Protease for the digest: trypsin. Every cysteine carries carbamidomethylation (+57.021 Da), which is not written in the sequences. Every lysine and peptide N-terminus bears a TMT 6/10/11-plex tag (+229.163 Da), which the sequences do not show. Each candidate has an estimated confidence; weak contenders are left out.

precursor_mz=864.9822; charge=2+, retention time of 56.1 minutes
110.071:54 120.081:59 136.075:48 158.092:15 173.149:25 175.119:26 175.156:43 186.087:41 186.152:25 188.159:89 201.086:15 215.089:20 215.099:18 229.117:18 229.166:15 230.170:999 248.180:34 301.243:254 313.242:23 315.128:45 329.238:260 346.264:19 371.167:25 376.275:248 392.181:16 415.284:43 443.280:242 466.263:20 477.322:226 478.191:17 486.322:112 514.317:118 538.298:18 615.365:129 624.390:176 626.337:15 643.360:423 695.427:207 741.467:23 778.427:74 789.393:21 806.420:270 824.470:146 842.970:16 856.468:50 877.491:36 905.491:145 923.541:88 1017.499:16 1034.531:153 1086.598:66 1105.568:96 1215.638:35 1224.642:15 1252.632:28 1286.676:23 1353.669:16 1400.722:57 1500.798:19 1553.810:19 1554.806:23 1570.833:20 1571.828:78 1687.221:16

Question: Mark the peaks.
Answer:
  120.081 Imm-F
  136.075 Imm-Y
  158.092 int NA-CO
  186.087 int NA
  201.086 int AE
  229.117 int VE
  230.170 intact tag
  301.243 a1
  315.128 int NAE
  329.238 b1
  376.275 y1
  392.181 int EYV
  415.284 a2
  443.280 b2
  477.322 y2
  478.191 int NAEY
  486.322 a3
  514.317 b3
  615.365 a4
  624.390 y3
  626.337 b4-NH3
  643.360 b4
  695.427 y4
  778.427 a5
  789.393 b5-NH3
  806.420 b5
  824.470 y5
  856.468 precursor-NH3++
  877.491 a6
  905.491 b6
  923.541 y6
  1017.499 b7-NH3
  1034.531 b7
  1086.598 y7
  1105.568 b8
  1215.638 y8
  1224.642 a9
  1252.632 b9
  1286.676 y9
  1400.722 y10

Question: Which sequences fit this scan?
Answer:
1. VNAEYVEAFTK - 99%

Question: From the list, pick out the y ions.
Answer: y1, y2, y3, y4, y5, y6, y7, y8, y9 and y10.

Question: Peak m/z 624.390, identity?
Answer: m/z 624.390: y3, the last 3 residues (FTK), charge 1+.

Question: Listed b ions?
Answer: b1, b2, b3, b4, b5, b6, b7, b8 and b9.

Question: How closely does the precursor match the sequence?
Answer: Calc. m/z 864.9823, error -0.1 ppm.